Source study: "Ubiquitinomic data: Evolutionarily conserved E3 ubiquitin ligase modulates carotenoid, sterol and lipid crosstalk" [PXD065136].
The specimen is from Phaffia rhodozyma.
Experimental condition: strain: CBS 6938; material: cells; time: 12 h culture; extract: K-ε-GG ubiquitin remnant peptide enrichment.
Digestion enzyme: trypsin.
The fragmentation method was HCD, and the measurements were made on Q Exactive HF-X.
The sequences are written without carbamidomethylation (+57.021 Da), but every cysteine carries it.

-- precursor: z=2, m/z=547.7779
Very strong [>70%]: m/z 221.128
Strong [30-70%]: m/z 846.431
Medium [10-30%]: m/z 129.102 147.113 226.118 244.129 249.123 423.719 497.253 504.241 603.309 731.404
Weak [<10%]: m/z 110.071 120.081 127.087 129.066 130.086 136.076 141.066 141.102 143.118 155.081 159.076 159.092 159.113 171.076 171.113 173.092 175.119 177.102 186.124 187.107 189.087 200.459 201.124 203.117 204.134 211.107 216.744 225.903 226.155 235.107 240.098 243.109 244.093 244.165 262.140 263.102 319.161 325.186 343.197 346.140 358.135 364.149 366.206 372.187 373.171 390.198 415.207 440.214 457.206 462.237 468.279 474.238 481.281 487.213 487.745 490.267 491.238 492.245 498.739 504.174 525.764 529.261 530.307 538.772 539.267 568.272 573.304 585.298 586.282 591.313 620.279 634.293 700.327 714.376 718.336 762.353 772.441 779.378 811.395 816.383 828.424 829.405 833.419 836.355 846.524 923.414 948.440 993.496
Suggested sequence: TFDKVNQDK, 99%
PTMs: none | Calculated mass: 1093.5404 Da | Share of listed intensity explained: 73% | Bond coverage: 8 of 8 | Protein's organism: Phaffia rhodozyma | Neutral mass: 1093.541 Da
Fragment assignments: a2 = 221.13 | y7 = 846.43 | y1-H2O = 129.10 | y5 = 603.31 | y4 = 504.24 | y6 = 731.40 | y8^2 = 497.25 | b2 = 249.12 | y7^2 = 423.72 | y1 = 147.11 | y2-H2O = 244.13 | imm. F = 120.08 | y1-NH3 = 130.09 | y2 = 262.14 | y7-NH3 = 829.41 | b3 = 364.15 | y6^2 = 366.21 | precursor-NH3^2 = 539.27 | precursor-H2O^2 = 538.77 | y4-NH3 = 487.21 | b5 = 591.31 | b5-H2O = 573.30 | y5-H2O = 585.30 | internal-FD = 263.10 | y7-H2O = 828.42 | b8 = 948.44 | b4 = 492.25 | y8 = 993.50 | y3-NH3 = 373.17 | y3 = 390.20 | b3-H2O = 346.14 | y3-H2O = 372.19 | y6-NH3 = 714.38 | internal-NQ = 243.11 | internal-NQD = 358.14 | b4-H2O = 474.24 | internal-FDKV = 490.27 | y7-NH3^2 = 415.21 | y5-NH3 = 586.28 | b7-NH3 = 816.38 | b7 = 833.42 | internal-VNQD = 457.21 | internal-QD = 244.09 | internal-DKV = 343.20 | internal-FD-CO = 235.11